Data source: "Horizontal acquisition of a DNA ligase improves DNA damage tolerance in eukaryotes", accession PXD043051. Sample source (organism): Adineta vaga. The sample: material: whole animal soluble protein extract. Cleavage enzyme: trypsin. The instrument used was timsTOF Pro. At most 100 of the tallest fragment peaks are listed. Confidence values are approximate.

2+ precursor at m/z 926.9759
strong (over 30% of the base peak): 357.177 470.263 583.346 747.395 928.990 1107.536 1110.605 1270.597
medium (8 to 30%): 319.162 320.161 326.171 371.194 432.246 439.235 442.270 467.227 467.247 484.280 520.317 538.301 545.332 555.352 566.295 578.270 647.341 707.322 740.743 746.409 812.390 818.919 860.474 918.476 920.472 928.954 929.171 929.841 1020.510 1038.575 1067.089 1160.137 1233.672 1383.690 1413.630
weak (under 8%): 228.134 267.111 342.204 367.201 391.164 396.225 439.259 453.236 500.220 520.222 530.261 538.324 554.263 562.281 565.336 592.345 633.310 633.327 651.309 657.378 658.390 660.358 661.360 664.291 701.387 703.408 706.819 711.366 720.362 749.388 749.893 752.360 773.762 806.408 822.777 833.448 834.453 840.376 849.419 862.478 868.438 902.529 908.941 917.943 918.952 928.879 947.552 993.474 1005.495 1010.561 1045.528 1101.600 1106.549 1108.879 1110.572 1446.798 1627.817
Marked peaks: 319.162 (y_3 +GDK); 432.246 (y_4 +L); 545.332 (y_5 +I); 660.358 (y_6 +D); 747.395 (y_7 +S); 860.474 (y_8 +I); 1020.510 (y_9 +C(+57.02)); 1107.536 (y_10 +S); 554.263 (y_10^2+); 1270.597 (y_11 +Y); 1383.690 (y_12 +I); 228.134 (b_2 +VQ); 357.177 (b_3 +E); 470.263 (b_4 +I); 583.346 (b_5 +I); 746.409 (b_6 +Y); 833.448 (b_7 +S); 993.474 (b_8 +C(+57.02)); 1106.549 (b_9 +I); 868.438 (y_15-H2O^2+); 453.236 (b_4-NH3); 565.336 (b_5-H2O); 442.270 (a_4); 555.352 (a_5); 342.204 (DIL internal); 371.194 (QEI internal); 484.280 (QEII internal)
Leading candidate: VQEIIYSC(+57.02)ISDILGDK [99%]
Modified residues: carbamidomethylation on C8; Calculated monoisotopic mass: 1851.9288 Da; Mass error: +4.5 ppm; Bond coverage: 12 of 15; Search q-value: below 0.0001; Source protein: Uncharacterized protein (BJG266_LOCUS34820, A0A816AGF8); Precursor neutral mass: 1851.937 Da; Order not fixed by the main ion series: V1-Q2, G14-K16